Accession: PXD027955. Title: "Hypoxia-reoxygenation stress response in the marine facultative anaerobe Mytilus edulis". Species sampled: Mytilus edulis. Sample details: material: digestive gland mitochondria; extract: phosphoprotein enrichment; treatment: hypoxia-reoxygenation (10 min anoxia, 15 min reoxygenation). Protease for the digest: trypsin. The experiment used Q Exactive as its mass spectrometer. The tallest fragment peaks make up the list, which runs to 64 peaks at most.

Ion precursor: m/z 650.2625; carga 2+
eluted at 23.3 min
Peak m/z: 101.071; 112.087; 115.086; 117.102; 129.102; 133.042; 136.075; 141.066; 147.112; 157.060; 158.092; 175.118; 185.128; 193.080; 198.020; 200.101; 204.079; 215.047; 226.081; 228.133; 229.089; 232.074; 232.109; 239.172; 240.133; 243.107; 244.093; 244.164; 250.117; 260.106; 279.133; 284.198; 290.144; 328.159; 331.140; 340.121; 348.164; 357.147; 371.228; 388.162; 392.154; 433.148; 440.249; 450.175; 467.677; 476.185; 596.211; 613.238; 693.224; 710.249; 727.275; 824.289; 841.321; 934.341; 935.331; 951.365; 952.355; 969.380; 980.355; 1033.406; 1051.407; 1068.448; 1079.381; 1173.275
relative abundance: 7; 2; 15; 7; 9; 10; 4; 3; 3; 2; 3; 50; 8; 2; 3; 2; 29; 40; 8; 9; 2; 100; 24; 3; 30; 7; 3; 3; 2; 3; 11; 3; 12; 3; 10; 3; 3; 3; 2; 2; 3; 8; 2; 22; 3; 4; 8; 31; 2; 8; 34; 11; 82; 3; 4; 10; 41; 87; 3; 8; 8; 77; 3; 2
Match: AC(+57.02)VQNNYC(+57.02)DR
Chance of being right: 99%
Monoisotopic mass: 1298.5132 Da
Intensity explained: 77%
Backbone bonds with an ion: 8 of 9
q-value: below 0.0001
Source protein: Uncharacterized protein (MEDL_5060, A0A8S3Q620)
Location: 100-109
Neutral mass: 1298.510 Da
Stretches of unproven order: A1-C2
Peaks accounted for:
101.071: imm(Q)
112.087: imm(R-NH3)
133.042: imm(C(cam))
136.075: imm(Y)
158.092: y1-NH3+
175.118: y1+
204.079: a2+
228.133: VQ internal
232.074: b2+
232.109: C(+57.02)V-CO internal
243.107: QN internal
260.106: C(+57.02)V internal
290.144: y2+
331.140: b3+
357.147: QNN internal
388.162: C(+57.02)VQ internal
392.154: NNY internal
433.148: y3-NH3+
450.175: y3+
476.185: y7-H2O++
596.211: y4-NH3+
613.238: y4+
710.249: y5-NH3+
727.275: y5+
824.289: y6-NH3+
841.321: y6+
951.365: y7-H2O+
952.355: y7-NH3+
969.380: y7+
1068.448: y8+